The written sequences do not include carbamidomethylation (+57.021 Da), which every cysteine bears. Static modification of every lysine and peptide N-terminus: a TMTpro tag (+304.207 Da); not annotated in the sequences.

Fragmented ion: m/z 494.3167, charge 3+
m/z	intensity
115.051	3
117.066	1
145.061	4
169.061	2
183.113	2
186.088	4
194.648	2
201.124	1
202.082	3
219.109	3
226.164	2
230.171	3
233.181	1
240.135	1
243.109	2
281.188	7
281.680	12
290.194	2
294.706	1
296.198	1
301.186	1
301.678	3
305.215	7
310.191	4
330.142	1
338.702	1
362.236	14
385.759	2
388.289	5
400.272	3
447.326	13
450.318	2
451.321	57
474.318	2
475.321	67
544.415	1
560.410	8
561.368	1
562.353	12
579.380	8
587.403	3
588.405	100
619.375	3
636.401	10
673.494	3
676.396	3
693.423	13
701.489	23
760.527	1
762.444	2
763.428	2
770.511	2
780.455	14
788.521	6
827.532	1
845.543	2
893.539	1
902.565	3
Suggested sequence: GILLSGGQK (99%)
Modifications: only the fixed ones; Chemical formula: C54[13C]14H119N13[15N]4O18; Calculated mass: 1479.9270 Da; Intensity explained: 91%; Bonds covered: 8 of 8; Source protein: ATP-binding cassette sub-family B member 10, mitochondrial (Abcb10, Q9JI39); Position in protein: 596-604
Labelled peaks: 115.051 -> int GG, 117.066 -> int SG-CO, 145.061 -> int SG, 183.113 -> int LS-H2O, 186.088 -> int GQ, 201.124 -> int LS, 202.082 -> int SGG, 226.164 -> y1++, 243.109 -> int GGQ, 281.680 -> y2-NH3++, 290.194 -> y2++, 305.215 -> tag ion, 310.191 -> y3-NH3++, 330.142 -> int SGGQ, 338.702 -> y4-NH3++, 362.236 -> b1, 447.326 -> a2, 451.321 -> y1, 475.321 -> b2, 560.410 -> a3, 561.368 -> y2-H2O, 562.353 -> y2-NH3, 579.380 -> y2, 588.405 -> b3, 619.375 -> y3-NH3, 636.401 -> y3, 673.494 -> a4, 676.396 -> y4-NH3, 693.423 -> y4, 701.489 -> b4, 760.527 -> a5, 762.444 -> y5-H2O, 763.428 -> y5-NH3, 770.511 -> b5-H2O, 780.455 -> y5, 788.521 -> b5, 827.532 -> b6-H2O, 845.543 -> b6, 893.539 -> y6, 902.565 -> b7

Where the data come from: Sample: Mus musculus. Conditions of this sample: multiplex: pooled TMTpro-16plex channels of mixed experimental conditions. Peptides were generated by digestion with trypsin. Instrument: Orbitrap Eclipse, HCD.